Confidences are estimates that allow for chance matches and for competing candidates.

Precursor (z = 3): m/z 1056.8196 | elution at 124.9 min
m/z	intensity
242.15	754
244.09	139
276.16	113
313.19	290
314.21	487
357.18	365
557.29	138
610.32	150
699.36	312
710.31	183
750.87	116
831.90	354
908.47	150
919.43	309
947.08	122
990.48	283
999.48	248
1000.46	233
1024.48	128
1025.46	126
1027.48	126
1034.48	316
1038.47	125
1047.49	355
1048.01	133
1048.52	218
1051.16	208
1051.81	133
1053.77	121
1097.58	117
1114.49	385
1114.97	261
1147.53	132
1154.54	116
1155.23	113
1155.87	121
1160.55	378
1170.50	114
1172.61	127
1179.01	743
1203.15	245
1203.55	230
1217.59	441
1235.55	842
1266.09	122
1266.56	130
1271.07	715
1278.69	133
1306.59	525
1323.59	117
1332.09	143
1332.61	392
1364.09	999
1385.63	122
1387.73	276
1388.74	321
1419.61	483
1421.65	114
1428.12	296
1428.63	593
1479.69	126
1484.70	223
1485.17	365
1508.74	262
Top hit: SLLQDAAIEEVEM(+15.99)EDFDANIEEQKEEK
How sure: 0.90
Modified residues: oxidation on M13
Theoretical neutral mass: 3167.4340 Da
Share of listed intensity explained: 57%
Bond coverage: 12 of 26
Protein: YLP motif-containing protein 1 (YLPM1, P49750)
Location: 2001-2027
Protein's organism: Homo sapiens
Neutral mass: 3167.437 Da
Order not shown by the fragments: S1-L3, E10-D15, A18-I20, E21-E25, E26-K27
Peaks accounted for:
ion	m/z
int. LQ	242.15
int. QD	244.09
y2+	276.16
b3+	314.21
int. LQD	357.18
b5+	557.29
b6-H2O+	610.32
b7+	699.36
y7+	919.43
p-NH3+++	1051.16
y18++	1114.49
y19-NH3++	1170.50
y19++	1179.01
y20-CH4SO++	1203.55
y10+	1217.59
y20++	1235.55
y21++	1271.07
y22++	1306.59
y23-CH4SO++	1332.09
y11+	1332.61
y23++	1364.09
y24-NH3++	1419.61
y24++	1428.12
b13-NH3+	1428.63
y12+	1479.69

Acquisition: The sample was sourced from Homo sapiens. The method of fragmentation was HCD.